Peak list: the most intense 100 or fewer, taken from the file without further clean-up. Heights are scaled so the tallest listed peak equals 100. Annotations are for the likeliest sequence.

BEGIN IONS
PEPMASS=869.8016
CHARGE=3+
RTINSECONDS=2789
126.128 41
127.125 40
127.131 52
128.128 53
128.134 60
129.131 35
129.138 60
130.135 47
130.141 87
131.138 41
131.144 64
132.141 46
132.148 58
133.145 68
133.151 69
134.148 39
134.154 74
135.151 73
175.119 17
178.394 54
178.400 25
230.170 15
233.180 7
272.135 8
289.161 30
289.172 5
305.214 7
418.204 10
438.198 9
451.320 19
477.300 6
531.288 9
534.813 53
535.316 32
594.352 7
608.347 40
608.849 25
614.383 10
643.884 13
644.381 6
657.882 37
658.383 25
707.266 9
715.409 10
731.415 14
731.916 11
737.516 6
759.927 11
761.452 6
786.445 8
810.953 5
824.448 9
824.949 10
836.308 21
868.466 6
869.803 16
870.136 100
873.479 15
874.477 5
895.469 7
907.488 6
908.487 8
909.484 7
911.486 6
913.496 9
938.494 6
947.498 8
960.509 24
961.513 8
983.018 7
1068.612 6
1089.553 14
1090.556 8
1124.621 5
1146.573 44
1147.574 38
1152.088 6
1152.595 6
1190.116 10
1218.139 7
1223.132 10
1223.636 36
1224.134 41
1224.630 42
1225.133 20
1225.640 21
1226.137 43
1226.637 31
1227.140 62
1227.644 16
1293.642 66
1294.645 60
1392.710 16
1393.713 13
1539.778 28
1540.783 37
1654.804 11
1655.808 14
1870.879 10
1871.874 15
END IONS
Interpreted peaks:
m/z 175.119: y_1 +R
m/z 289.161: y_2 +N
m/z 418.204: y_3 +E
m/z 531.288: y_4 +L
m/z 715.409: y_6 +AL
m/z 786.445: y_7 +A
m/z 873.479: y_8 +S
m/z 960.509: y_9 +S
m/z 1089.553: y_10 +E
m/z 1146.573: y_11 +G
m/z 1293.642: y_12 +F
m/z 1392.710: y_13 +V
m/z 1539.778: y_14 +F
m/z 1654.804: y_15 +D
m/z 1870.879: y_17 +SE
m/z 737.516: b_1 +(tmtpro)-K(tmtpro)
m/z 477.300: b_3(2+) +SE
m/z 1068.612: b_4 +D
m/z 534.813: b_4(2+)
m/z 608.347: b_5(2+) +F
m/z 657.882: b_6(2+) +V
m/z 731.415: b_7(2+) +F
m/z 759.927: b_8(2+) +G
m/z 824.448: b_9(2+) +E
m/z 911.486: b_11(2+) +SS
m/z 272.135: y_2-NH3
m/z 869.803: precursor(3+)
m/z 305.214: cleaved tag
m/z 126.128: tag reporter
m/z 127.125: tag reporter
m/z 127.131: tag reporter
m/z 128.128: tag reporter
m/z 128.134: tag reporter
m/z 129.131: tag reporter
m/z 129.138: tag reporter
m/z 130.135: tag reporter
m/z 130.141: tag reporter
m/z 131.138: tag reporter
m/z 131.144: tag reporter
m/z 132.141: tag reporter
m/z 132.148: tag reporter
m/z 133.145: tag reporter
m/z 133.151: tag reporter
m/z 134.148: tag reporter
m/z 134.154: tag reporter
m/z 135.151: tag reporter
m/z 535.316: b_4(2+) iso1
m/z 608.849: b_5(2+) iso1
m/z 658.383: b_6(2+) iso1
m/z 731.916: b_7(2+) iso1
m/z 824.949: b_9(2+) iso1
m/z 874.477: y_8 iso1
m/z 961.513: y_9 iso1
m/z 1090.556: y_10 iso1
m/z 1147.574: y_11 iso1
m/z 1294.645: y_12 iso1
m/z 1393.713: y_13 iso1
m/z 1540.783: y_14 iso1
m/z 1655.808: y_15 iso1
m/z 1871.874: y_17 iso1
Hits:
1) (tmtpro)-K(tmtpro)SEDFVFGESSAALLENR	confident, 99%
Modified residues: a TMTpro tag on the N-terminus and a TMTpro tag on K1
Theoretical neutral mass: 2606.3837 Da
Share of listed intensity explained: 71%
Backbone bonds with an ion: 15 of 17
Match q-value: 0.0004
Precursor neutral mass: 2606.383 Da

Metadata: Sample source (organism): Saccharomyces cerevisiae. Sample conditions: strain: W303; material: cells; genotype: wild type; medium: YEPD (yeast extract, peptone, glucose); method: TMT isobaric labelling. The proteins underwent trypsin digestion. Fragmentation method: HCD.